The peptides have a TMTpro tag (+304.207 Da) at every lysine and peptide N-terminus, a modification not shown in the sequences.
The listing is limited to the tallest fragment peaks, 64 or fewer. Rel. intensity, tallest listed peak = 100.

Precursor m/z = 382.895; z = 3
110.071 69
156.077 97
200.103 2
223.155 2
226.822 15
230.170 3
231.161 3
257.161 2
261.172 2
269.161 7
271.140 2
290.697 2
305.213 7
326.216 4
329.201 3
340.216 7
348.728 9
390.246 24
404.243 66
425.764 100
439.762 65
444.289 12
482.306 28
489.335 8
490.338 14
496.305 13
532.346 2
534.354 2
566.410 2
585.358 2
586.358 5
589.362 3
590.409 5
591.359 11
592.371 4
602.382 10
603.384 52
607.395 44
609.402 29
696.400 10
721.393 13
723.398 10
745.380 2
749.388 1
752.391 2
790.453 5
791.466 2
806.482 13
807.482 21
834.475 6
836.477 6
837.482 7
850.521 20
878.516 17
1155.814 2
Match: RFAQAIH, probability 95%
Mods: only the fixed ones | Monoisotopic mass: 1145.6630 Da | Bonds covered: 5 of 6 | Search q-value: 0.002 | Specificity: one end was not made by the enzyme | Order taken from the database: F2-A3
What each peak is:
110.071 69 H immonium
156.077 97 y1
200.103 2 int. AQ
223.155 2 n/a
226.822 15 n/a
230.170 3 n/a
231.161 3 b1^2+
257.161 2 n/a
261.172 2 n/a
269.161 7 y2
271.140 2 int. AQA
290.697 2 n/a
305.213 7 tag ion
326.216 4 n/a
329.201 3 n/a
340.216 7 b3^2+
348.728 9 n/a
390.246 24 n/a
404.243 66 b4^2+
425.764 100 n/a
439.762 65 b5^2+
444.289 12 n/a
482.306 28 n/a
489.335 8 n/a
490.338 14 n/a
496.305 13 b6^2+
532.346 2 n/a
534.354 2 n/a
566.410 2 n/a
585.358 2 n/a
586.358 5 n/a
589.362 3 n/a
590.409 5 n/a
591.359 11 b2-NH3
592.371 4 n/a
602.382 10 n/a
603.384 52 n/a
607.395 44 n/a
609.402 29 n/a
696.400 10 n/a
721.393 13 n/a
723.398 10 n/a
745.380 2 n/a
749.388 1 n/a
752.391 2 n/a
790.453 5 b4-NH3
791.466 2 n/a
806.482 13 n/a
807.482 21 b4
834.475 6 n/a
836.477 6 n/a
837.482 7 n/a
850.521 20 a5
878.516 17 b5
1155.814 2 n/a

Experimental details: Digest: trypsin. The measurements were made on Orbitrap Fusion Lumos.